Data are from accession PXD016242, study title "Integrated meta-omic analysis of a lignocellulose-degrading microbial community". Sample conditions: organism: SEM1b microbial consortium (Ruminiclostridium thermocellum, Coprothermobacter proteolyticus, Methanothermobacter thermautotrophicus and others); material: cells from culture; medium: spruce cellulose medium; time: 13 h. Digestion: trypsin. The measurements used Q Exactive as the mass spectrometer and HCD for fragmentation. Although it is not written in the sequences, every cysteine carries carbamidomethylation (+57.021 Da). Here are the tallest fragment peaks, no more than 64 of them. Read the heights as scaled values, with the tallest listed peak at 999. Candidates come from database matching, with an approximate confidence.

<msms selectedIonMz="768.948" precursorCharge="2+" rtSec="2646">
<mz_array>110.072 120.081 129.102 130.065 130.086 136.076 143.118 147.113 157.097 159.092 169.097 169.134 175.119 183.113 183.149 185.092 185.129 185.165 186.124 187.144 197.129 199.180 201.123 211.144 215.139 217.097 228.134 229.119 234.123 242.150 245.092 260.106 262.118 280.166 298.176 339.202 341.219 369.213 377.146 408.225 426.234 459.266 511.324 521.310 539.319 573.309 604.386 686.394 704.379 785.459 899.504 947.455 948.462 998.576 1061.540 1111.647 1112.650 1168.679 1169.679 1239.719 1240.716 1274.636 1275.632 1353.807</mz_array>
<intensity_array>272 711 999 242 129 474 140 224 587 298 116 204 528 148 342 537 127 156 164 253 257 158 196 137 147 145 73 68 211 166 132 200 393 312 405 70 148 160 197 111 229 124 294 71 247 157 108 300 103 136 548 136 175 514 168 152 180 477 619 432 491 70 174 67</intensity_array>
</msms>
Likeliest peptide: SPIAGLVNVLNGNIR (prob. 99%)
Mods: none
Molecular formula: C67H117N21O20
Theoretical neutral mass: 1535.8784 Da
Intensity explained: 49%
Cleavages seen: 11 of 14
From protein: Large ribosomal subunit protein uL10 (rplJ, A3DIZ2)
Location: 147-161
Order not shown by the fragments: S1-P2, G12-I14
Matched peaks: 175.119 [y1 +R], 459.266 [y4 +GNI], 573.309 [y5 +N], 686.394 [y6 +L], 785.459 [y7 +V], 899.504 [y8 +N], 998.576 [y9 +V], 1111.647 [y10 +L], 1168.679 [y11 +G], 1239.719 [y12 +A], 185.092 [b2 +SP], 298.176 [b3 +I], 369.213 [b4 +A], 426.234 [b5 +G], 539.319 [b6 +L], 280.166 [b3-H2O], 408.225 [b5-H2O], 521.310 [b6-H2O], 157.097 [a2], 341.219 [a4], 511.324 [a6], 242.150 [internal IAG], 339.202 [internal PIAG], 1112.650 [y10 13C], 1169.679 [y11 13C], 1240.716 [y12 13C]